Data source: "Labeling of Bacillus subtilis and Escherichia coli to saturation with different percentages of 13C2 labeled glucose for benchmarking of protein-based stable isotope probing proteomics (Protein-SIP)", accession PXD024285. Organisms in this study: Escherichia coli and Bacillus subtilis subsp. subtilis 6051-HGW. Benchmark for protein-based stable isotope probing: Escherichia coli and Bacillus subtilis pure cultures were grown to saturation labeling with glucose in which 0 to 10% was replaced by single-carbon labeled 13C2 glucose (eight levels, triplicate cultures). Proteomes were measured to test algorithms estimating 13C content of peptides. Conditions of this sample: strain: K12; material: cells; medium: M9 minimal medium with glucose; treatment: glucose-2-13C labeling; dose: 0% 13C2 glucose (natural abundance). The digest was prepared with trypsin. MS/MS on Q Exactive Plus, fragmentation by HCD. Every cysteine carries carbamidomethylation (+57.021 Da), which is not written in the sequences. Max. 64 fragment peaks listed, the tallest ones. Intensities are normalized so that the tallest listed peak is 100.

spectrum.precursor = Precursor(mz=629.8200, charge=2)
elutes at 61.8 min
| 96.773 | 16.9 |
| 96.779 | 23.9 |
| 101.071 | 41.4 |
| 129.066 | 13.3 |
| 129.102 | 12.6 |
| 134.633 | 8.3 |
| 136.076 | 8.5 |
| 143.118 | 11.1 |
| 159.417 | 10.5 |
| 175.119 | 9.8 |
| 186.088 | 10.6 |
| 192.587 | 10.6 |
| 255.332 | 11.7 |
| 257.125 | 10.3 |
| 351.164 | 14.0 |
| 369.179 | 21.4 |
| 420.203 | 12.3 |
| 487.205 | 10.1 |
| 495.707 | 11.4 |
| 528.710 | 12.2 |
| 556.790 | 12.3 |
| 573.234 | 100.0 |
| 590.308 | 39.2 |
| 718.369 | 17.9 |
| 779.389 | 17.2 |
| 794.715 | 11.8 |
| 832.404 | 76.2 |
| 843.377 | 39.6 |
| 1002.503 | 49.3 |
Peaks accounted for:
- a2, 101.071
- b2, 129.066
- y1, 175.119
- internal-QG, 186.088
- b3, 257.125
- y3, 420.203
- y5, 590.308
- y6, 718.369
- y7, 832.404
- y9, 1002.503
Suggested sequence: GAQGLNQGLNMR, 0.99
Error: +0.5 ppm | Share of listed intensity explained: 43% | Bonds covered: 7 of 11 | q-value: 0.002 | Residues whose order the peaks leave open: G1-A2, G4-L5, G8-L9, N10-M11